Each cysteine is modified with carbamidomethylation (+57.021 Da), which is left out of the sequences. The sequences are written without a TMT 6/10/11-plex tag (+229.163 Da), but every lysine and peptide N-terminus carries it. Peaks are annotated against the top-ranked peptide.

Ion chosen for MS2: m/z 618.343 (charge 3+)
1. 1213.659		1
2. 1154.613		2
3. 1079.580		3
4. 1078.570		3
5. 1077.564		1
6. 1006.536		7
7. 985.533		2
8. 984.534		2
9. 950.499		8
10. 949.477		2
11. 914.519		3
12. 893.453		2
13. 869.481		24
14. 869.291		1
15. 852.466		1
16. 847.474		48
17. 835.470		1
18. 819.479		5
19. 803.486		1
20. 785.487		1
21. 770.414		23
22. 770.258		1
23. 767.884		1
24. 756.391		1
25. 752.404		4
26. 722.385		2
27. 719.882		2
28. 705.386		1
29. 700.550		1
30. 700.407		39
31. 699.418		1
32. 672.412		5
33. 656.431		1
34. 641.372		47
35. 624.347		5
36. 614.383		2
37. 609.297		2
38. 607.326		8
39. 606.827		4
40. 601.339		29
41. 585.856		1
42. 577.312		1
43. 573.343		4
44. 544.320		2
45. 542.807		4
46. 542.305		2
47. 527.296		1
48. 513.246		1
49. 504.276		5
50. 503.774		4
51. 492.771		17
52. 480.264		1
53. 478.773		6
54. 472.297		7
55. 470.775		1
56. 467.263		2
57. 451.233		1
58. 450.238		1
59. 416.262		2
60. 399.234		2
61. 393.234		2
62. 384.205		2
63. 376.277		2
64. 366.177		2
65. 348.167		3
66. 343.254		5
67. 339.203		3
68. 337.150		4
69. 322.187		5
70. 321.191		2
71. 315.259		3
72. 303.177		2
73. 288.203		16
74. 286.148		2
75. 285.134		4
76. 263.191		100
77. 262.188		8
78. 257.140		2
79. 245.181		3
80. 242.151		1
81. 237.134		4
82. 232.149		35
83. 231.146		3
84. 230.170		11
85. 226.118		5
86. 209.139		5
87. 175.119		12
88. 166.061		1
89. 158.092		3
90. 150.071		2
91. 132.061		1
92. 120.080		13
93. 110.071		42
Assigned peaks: b5 847.474, y5 641.372, H immonium 110.071, b4 700.407, b3 601.339, y7 869.481, y6 770.414, b6++ 492.771, F immonium 120.080, y1 175.119, whole tag 230.170, y8 1006.536, b2 472.297, a5 819.479, int HV-CO 209.139, int PQ 226.118, a4 672.412, b1 343.254, y5-NH3 624.347, y8++ isotope 504.276, y6-H2O 752.404, y8++ 503.774, b8++ 606.827, int HV 237.134, int FH 285.134, a3 573.343, int PQL 339.203, int HVE-H2O 348.167, a1 315.259, y1-NH3 158.092, y4 544.320, y2 303.177, y3 416.262, int FH-CO 257.140, y2-NH3 286.148, y5++ 321.191, b6 isotope 985.533, b6 984.534, b7++ 542.305, int VFH 384.205, int PQLQ 467.263, int HVE 366.177, y3-NH3 399.234, int QL 242.151, int EVFH 513.246, y4-NH3 527.296, y9++ 577.312
Proposed peptide: IEEVFHVEPQLQR (near certain)
Mods: only the fixed ones | Calculated monoisotopic mass: 1852.0046 Da | Matched intensity: 63% | Protein match: E3 ubiquitin-protein ligase UHRF1 (Uhrf1, Q8VDF2) | Position in protein: 32-44 | Species: Mus musculus | Precursor neutral mass: 1852.007 Da

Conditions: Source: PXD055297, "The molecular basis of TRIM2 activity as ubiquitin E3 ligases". Organisms in this study: Homo sapiens and Mus musculus. Experimental condition: method: TMT isobaric labelling, high pH reversed-phase fractionation, nanoLC-MS/MS DDA; fraction: fraction 11. For digestion, trypsin was used. Fragmentation was carried out by HCD.